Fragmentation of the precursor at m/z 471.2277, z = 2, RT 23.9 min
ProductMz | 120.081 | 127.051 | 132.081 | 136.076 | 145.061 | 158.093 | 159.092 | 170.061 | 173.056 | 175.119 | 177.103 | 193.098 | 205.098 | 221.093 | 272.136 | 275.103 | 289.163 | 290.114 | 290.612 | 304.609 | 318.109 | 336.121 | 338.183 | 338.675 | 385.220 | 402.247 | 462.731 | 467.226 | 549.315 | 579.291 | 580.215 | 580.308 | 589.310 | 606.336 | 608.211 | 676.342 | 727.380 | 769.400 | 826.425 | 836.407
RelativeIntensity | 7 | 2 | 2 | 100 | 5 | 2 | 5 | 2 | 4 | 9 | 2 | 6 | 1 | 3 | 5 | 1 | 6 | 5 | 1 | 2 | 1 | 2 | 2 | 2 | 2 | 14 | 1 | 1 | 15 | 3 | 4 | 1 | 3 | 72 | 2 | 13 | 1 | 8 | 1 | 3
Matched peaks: none made
Peptide: no confident match
Observed mass: 940.441 Da

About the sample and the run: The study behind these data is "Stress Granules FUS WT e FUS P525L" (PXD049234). The sample material stems from Homo sapiens. Conditions of this sample: material: stress granule immunoprecipitate; genotype: FUS P525L; treatment: anti-GFP pull-down (GFP-G3BP1); stress: sodium arsenite 0.5 mM. Digestion: trypsin. Fragment spectra were generated by HCD and measured on Orbitrap Exploris 480.